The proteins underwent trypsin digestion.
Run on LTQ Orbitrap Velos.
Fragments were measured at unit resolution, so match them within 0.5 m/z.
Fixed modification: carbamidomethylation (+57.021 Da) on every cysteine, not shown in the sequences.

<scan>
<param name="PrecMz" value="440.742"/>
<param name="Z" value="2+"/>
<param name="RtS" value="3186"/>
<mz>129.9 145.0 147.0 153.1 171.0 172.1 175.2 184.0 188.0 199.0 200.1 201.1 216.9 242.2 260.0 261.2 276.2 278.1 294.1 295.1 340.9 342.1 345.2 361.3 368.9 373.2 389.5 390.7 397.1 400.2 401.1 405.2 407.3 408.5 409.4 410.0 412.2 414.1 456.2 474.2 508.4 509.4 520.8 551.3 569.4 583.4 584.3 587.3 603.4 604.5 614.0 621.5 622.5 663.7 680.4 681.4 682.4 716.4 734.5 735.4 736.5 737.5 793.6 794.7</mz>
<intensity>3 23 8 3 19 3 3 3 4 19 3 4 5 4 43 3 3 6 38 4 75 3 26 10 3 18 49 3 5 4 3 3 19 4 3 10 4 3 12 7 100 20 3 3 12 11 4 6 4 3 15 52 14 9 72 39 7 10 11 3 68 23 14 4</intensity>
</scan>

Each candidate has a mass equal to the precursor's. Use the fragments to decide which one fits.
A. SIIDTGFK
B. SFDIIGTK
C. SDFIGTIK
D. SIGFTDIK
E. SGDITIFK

Choice E, SGDITIFK. Matches (b and y ions) = 9 for A, 4 for B, 7 for C, 10 for D and 15 for E.

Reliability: high
Peak assignments: [(147.0, "y1"), (294.1, "y2"), (407.3, "y3"), (508.4, "y4"), (621.5, "y5"), (736.5, "y6"), (793.6, "y7"), (145.0, "b2"), (260.0, "b3"), (373.2, "b4"), (474.2, "b5"), (587.3, "b6"), (734.5, "b7"), (276.2, "y2-H2O"), (603.4, "y5-H2O"), (242.2, "b3-H2O"), (456.2, "b5-H2O"), (569.4, "b6-H2O"), (716.4, "b7-H2O"), (345.2, "a4"), (509.4, "y4 M+1"), (622.5, "y5 M+1"), (735.4, "b7 M+1"), (737.5, "y6 M+1"), (794.7, "y7 M+1")]